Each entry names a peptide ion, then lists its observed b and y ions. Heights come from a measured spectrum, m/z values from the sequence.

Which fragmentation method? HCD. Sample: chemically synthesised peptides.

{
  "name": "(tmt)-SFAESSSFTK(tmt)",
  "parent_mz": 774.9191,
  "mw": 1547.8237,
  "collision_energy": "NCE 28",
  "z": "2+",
  "mzs": [317.202,376.276,464.271,477.323,535.308,624.392,664.350,711.424,751.382,798.456,838.414,885.488,925.446,1014.531,1072.515,1085.568,1173.562,1232.636],
  "intensities": [940,780,680,540,690,320,1000,350,390,400,230,730,200,360,150,330,190,310],
  "annotation": ["b1","y1","b2","y2","b3","y3","b4","y4","b5","y5","b6","y6","b7","y7","b8","y8","b9","y9"]
}

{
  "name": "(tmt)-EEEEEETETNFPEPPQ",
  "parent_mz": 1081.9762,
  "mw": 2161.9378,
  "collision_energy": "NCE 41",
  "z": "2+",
  "mzs": [147.076,244.129,341.182,359.213,488.255,617.298,746.341,875.383,1004.426,1105.473,1234.516,1335.564,1449.607],
  "intensities": [170,980,1000,120,110,150,180,200,170,60,60,20,30],
  "annotation": ["y1","y2","y3","b1","b2","b3","b4","b5","b6","b7","b8","b9","b10"]
}

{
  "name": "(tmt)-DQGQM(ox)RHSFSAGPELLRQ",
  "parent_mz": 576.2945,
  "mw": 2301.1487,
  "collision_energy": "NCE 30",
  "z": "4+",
  "mzs": [147.076,265.176,303.178,345.197,366.849,378.224,395.859,406.735,416.262,442.253,444.882,473.256,473.893,481.240,497.572,516.579,529.346,548.930,549.769,591.944,593.285,629.639,653.327,658.388,666.819,710.335,745.854,755.441,774.365,812.462,822.917,883.500,887.412,970.532],
  "intensities": [120,10,130,130,30,1000,170,190,370,20,130,20,400,30,120,420,510,20,150,140,160,20,20,370,130,220,350,410,650,260,10,80,80,80],
  "annotation": ["y1","y4++","y2","b1","b7+++","y6++","b8+++","y7++","y3","y8++","b9+++","b2","b10+++","b6++","b11+++","b12+++","y4","b13+++","b7++","b14+++","b8++","b15+++","y17+++","y5","b9++","b10++","b11++","y6","b12++","y7","y14++","y8","b14++","y9"]
}

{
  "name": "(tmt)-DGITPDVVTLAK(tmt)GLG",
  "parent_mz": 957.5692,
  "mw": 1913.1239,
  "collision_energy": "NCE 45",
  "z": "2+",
  "mzs": [345.197,402.219,515.303,603.403,616.350,674.440,713.403,787.524,828.430,888.572,927.498,987.640,1026.567,1127.615],
  "intensities": [610,1000,640,170,400,130,20,60,470,60,120,20,50,20],
  "annotation": ["b1","b2","b3","y4","b4","y5","b5","y6","b6","y7","b7","y8","b8","b9"]
}

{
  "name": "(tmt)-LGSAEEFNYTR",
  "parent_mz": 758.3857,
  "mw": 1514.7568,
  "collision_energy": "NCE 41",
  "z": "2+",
  "mzs": [175.119,276.167,343.254,400.276,439.230,487.308,553.273,558.345,687.387,700.341,816.430,829.384,958.427,963.498,1029.464,1077.541,1116.496,1173.517],
  "intensities": [880,180,430,250,170,370,100,450,770,310,1000,250,70,210,70,210,60,270],
  "annotation": ["y1","y2","b1","b2","y3","b3","y4","b4","b5","y5","b6","y6","y7","b7","y8","b8","y9","y10"]
}

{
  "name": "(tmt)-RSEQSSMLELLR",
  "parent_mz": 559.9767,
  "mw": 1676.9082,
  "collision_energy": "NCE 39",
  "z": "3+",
  "mzs": [175.119,193.639,237.155,301.677,322.211,365.706,386.271,401.287,409.222,452.738,518.258,530.330,574.800,602.346,639.321,643.414,695.864,730.405,752.406,774.454,861.486,904.469,948.518,1035.509,1076.577,1148.593,1205.620,1277.636,1292.651],
  "intensities": [820,80,50,280,10,130,20,360,130,320,470,410,490,130,1000,480,190,30,80,210,190,50,140,50,40,10,20,60,20],
  "annotation": ["y1","b1++","b2++","b3++","y5++","b4++","b1","y3","b5++","b6++","b7++","y4","b8++","b3","b9++","y5","b10++","b4","b11++","y6","y7","b6","y8","b7","y9","b8","y10","b9","y11"]
}

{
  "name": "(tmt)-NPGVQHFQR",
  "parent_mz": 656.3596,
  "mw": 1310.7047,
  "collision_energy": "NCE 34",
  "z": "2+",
  "mzs": [175.119,303.178,344.213,431.740,441.266,450.246,484.757,498.287,505.274,569.304,587.305,597.356,715.363,725.414,814.432,862.473,871.453,968.506,1009.542,1137.600],
  "intensities": [230,50,1000,190,30,60,140,60,110,120,70,130,60,240,30,100,50,870,60,110],
  "annotation": ["y1","y2","b1","b6++","b2","y3","y8++","b3","b7++","b8++","y4","b4","y5","b5","y6","b6","y7","y8","b7","b8"]
}

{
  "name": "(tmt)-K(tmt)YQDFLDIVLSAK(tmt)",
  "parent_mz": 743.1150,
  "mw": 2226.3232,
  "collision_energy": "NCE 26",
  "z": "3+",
  "mzs": [324.218,376.276,439.779,447.313,497.292,534.345,570.826,627.368,647.429,684.882,741.424,746.497,790.958,847.500,859.581,891.016,926.535,974.608,1087.692,1234.761,1253.729,1368.756,1481.840],
  "intensities": [10,140,20,210,240,510,80,200,520,740,750,260,1000,610,160,220,40,90,20,60,10,20,10],
  "annotation": ["y4++","y1","b3++","y2","b4++","y3","b5++","b6++","y4","b7++","b8++","y5","b9++","b10++","y6","b11++","b12++","y7","y8","y9","b6","b7","b8"]
}

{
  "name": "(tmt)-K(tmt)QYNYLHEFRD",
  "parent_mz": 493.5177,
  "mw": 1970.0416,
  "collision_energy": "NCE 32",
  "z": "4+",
  "mzs": [294.218,352.162,358.247,408.704,437.214,439.779,469.271,490.235,496.800,512.285,566.257,578.332,634.874,703.316,816.400],
  "intensities": [20,250,130,20,180,150,40,10,1000,30,310,640,230,350,40],
  "annotation": ["b1++","y5++","b2++","y6++","y3","b3++","b7+++","y7++","b4++","b8+++","y4","b5++","b6++","y5","y6"]
}

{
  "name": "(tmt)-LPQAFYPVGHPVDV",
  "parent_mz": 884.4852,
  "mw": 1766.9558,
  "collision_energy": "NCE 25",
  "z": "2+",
  "mzs": [233.113,332.182,343.254,429.234,440.307,566.293,568.366,623.315,639.403,670.372,713.362,718.898,768.432,786.471,819.436,825.946,949.534,982.499,1046.587,1129.568,1145.656,1202.677,1339.736,1425.716],
  "intensities": [30,20,830,1000,20,120,40,220,70,940,50,90,480,200,330,580,530,50,20,20,170,270,370,220],
  "annotation": ["y2","y3","b1","y4","b2","y5","b3","y6","b4","b10++","y13++","b11++","b12++","b5","y8","b13++","b6","y9","b7","y10","b8","b9","b10","y13"]
}

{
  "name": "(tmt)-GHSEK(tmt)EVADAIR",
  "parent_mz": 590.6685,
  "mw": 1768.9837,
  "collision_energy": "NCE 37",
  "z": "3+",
  "mzs": [175.119,212.629,287.192,288.203,359.240,424.251,474.267,499.295,511.283,545.304,563.816,565.840,613.351,630.361,640.325,644.373,648.869,673.878,706.383,741.901,742.407,773.415,798.443],
  "intensities": [450,10,80,30,640,70,30,50,30,50,170,90,100,30,60,80,80,110,1000,310,290,40,190],
  "annotation": ["y1","b2++","b1","y2","y3","b2","y4","b5++","b3","y5","b6++","y8++","b7++","y9++","b4","y6","b8++","y10++","b9++","b10++","y11++","y7","b11++"]
}

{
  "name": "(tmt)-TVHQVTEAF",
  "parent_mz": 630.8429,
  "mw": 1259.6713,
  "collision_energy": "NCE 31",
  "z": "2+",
  "mzs": [166.086,237.123,331.218,348.206,397.740,430.286,448.264,467.214,512.785,548.303,567.345,695.404,794.472,895.520,1024.562,1095.600],
  "intensities": [90,70,30,1000,370,150,210,10,410,230,510,310,200,30,30,10],
  "annotation": ["y1","y2","b1","b4++","b5++","b2","b6++","y4","b7++","b8++","b3","b4","b5","b6","b7","b8"]
}

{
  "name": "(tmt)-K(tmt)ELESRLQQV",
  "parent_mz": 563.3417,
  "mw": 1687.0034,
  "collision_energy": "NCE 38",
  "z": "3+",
  "mzs": [118.086,246.145,294.218,358.739,415.281,479.802,523.318,601.369,657.911,721.940,730.421,859.463,972.547,1101.590],
  "intensities": [122,204,347,898,265,1000,204,224,286,265,837,204,326,224],
  "annotation": ["y1","y2","b1++","b2++","b3++","b4++","b5++","b6++","b7++","b8++","y6","y7","y8","y9"]
}